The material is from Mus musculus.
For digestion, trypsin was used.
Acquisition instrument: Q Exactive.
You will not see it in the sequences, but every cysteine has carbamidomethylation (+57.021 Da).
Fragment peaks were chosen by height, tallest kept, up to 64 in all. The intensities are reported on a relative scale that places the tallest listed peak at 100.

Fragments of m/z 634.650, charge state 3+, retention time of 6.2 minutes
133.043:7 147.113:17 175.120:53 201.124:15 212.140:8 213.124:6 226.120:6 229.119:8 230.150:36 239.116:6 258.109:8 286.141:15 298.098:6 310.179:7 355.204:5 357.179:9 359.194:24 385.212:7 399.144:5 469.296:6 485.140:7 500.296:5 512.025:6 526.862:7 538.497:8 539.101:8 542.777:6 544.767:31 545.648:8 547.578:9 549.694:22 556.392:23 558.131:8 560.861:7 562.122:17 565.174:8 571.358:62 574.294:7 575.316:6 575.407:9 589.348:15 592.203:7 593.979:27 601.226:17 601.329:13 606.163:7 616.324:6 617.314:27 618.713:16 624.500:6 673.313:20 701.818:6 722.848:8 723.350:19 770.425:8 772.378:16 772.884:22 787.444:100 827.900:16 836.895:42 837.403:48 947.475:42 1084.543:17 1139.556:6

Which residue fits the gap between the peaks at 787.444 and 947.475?
The two peaks differ by 160.031; this matches cysteine (C) with carbamidomethylation, residue mass 160.031.

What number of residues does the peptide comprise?
The peptide has 17 residues.

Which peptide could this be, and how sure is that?
TKEVVCTHCPTGTAGKR
Certainty: near certain, 99%

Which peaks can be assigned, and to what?
Imm-C(cam)	133.043
y1	175.120
internal EV-CO	201.124
b2-H2O	212.140
b2-NH3	213.124
internal EV	229.119
b2	230.150
internal TH	239.116
internal HC	298.098
internal PTGT	357.179
b3	359.194
internal CTH	399.144
y10++	542.777
y6	589.348
y12++	673.313
y13++	722.848
y8-NH3	770.425
y14++	772.378
y14++ iso1	772.884
y8	787.444
y15-H2O++	827.900
y15++	836.895
y15++ iso1	837.403
y9	947.475
y10	1084.543

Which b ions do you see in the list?
b2 and b3.

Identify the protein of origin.
Laminin subunit gamma-1 (Lamc1, P02468), residues 785 to 801.

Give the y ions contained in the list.
y1, y6, y8, y9, y10, y12, y13, y14 and y15.

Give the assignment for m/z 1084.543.
m/z 1084.543, ion y10, the last 10 residues (HCPTGTAGKR), charge 1+.